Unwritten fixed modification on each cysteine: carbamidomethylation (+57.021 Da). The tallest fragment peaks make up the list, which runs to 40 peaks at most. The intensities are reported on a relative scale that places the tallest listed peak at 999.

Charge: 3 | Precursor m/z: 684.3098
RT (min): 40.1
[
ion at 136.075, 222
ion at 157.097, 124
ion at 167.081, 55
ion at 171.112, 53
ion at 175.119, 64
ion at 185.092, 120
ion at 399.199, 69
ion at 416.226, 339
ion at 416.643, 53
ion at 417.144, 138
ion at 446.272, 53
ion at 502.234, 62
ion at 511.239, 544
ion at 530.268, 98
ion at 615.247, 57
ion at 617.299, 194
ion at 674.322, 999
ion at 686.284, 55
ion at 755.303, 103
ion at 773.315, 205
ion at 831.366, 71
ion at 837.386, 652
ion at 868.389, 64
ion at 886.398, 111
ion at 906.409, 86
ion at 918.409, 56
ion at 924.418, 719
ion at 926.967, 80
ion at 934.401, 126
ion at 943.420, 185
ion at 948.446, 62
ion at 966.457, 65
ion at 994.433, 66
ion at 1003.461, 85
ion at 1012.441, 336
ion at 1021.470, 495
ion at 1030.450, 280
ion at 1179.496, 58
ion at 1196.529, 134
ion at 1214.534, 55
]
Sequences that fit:
* APTPM(+15.99)GDSLGSPSYGSNPGSR [0.98]
Elemental formula: C84H131N25O33S
Calculated mass: 2049.9062 Da
Precursor error: +0.7 ppm
Matched intensity: 92%
From protein: Protein PLASTID TRANSCRIPTIONALLY ACTIVE 12 (KIW84_015143, A0A9D5H068)
Position in protein: 117-137
Species: Pisum sativum
Identified fragments:
136.075 → immonium Y
157.097 → internal SP-CO
167.081 → internal SP-H2O
171.112 → internal LG
175.119 → y1
185.092 → internal SP
399.199 → y4-NH3
416.226 → y4
417.144 → internal PM(+15.99)GD
502.234 → y10-H2O++
511.239 → y10++
530.268 → y5
615.247 → internal PTPM(+15.99)GD
617.299 → y6
674.322 → y7
686.284 → b7
755.303 → b8-H2O
773.315 → b8
837.386 → y8
868.389 → b9-H2O
886.398 → b9
906.409 → y9-H2O
924.418 → y9
943.420 → b10
966.457 → b11-CH4SO
1003.461 → y10-H2O
1012.441 → b11-H2O
1021.470 → y10
1030.450 → b11
1196.529 → b13-H2O
1214.534 → b13

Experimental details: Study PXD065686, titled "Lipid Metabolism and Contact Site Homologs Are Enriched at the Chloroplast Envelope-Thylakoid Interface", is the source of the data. Organism(s): Lathyrus oleraceus. Sample conditions: material: chloroplast membrane fraction; extract: sucrose gradient membrane fraction, in-gel tryptic digest. Digestion protease: trypsin. MS used: Orbitrap Eclipse.